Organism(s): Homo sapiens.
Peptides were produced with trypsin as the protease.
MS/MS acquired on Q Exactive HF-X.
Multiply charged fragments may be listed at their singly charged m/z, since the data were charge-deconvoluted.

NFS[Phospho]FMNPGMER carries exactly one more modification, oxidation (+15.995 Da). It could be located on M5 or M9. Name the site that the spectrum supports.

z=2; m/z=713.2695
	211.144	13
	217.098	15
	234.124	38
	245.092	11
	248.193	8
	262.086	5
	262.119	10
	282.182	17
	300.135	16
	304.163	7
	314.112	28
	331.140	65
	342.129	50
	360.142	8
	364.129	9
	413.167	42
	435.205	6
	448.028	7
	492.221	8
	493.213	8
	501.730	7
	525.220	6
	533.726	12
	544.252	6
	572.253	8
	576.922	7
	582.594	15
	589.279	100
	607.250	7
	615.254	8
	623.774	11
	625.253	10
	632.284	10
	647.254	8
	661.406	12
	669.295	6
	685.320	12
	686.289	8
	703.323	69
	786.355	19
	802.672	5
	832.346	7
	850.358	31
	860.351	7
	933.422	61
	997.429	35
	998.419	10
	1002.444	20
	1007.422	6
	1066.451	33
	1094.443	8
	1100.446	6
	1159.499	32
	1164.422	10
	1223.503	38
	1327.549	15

Ion evidence (y_4 at 492.221, y_5 at 589.279 and y_6 at 703.323) fits M5, not M9. M5 carries the modification: NFS[Phospho]FM[Oxidation]NPGMER.

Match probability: 0.99
Matched peaks:
y_2	304.163
y_3	435.205
y_4	492.221
y_5	589.279
y_6	703.323
y_7	850.358
y_8	997.429
y_9	1164.422
b_2	262.119
y_5-NH3	572.253
y_6-NH3	686.289
y_7-CH4SO	786.355
y_7-H2O	832.346
y_8-CH4SO	933.422
y_9-H3PO4	1066.451
y_9-H3PO4(2+)	533.726
b_2-NH3	245.092
b_3-H3PO4	331.140
a_2	234.124
internal M[Oxidation]N	262.086